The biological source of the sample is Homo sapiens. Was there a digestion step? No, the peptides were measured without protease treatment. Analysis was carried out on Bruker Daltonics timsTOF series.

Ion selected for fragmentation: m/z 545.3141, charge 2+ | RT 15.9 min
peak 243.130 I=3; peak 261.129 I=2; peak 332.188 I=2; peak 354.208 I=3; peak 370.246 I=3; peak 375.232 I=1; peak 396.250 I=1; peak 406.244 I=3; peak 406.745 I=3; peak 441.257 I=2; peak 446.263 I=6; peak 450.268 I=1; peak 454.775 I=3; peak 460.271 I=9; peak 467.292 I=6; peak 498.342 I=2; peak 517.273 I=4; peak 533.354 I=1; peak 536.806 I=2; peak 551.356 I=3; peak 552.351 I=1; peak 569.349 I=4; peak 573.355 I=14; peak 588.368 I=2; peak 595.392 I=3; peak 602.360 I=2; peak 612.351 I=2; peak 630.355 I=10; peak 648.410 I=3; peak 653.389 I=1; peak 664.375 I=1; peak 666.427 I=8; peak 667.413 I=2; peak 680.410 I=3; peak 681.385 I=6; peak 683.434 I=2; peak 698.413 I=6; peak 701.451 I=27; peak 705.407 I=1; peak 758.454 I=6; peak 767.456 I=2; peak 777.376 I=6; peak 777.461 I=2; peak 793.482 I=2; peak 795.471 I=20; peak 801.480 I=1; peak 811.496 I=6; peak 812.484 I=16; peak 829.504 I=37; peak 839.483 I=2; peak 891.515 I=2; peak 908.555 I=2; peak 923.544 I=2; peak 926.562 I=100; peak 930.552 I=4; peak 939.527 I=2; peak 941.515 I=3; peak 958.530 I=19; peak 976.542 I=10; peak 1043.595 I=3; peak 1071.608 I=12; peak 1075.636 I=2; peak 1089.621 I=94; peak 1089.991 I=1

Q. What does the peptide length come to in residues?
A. A total of 9 residues.

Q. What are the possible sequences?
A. YPQKIKAEL
Estimated confidence: firm, 99%
Could also be: none

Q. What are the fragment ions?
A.
y2-H2O	243.130
b2	261.129
y3	332.188
internal PQK	354.208
internal QKI	370.246
b7-H2O 2+	406.244
y8-H2O 2+	454.775
y4	460.271
internal PQKI	467.292
internal QKIK	498.342
b4	517.273
p-NH3 2+	536.806
y5	573.355
internal PQKIK	595.392
a5	602.360
b5-H2O	612.351
b5	630.355
internal PQKIKA	666.427
y6-H2O	683.434
y6	701.451
b6	758.454
b7-H2O	811.496
b7	829.504
y8-H2O	908.555
y8	926.562
b8-NH3	941.515
b8	958.530
p	1089.621

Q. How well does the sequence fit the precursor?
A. -8.6 ppm, based on a calculated m/z of 545.3188.

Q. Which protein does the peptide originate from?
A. Ras and Rab interactor 2 (RIN2, Q8WYP3), residues 852 to 860.

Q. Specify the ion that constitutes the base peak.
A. The m/z 926.562 peak is y8, meaning the last 8 residues (PQKIKAEL), charge 1+.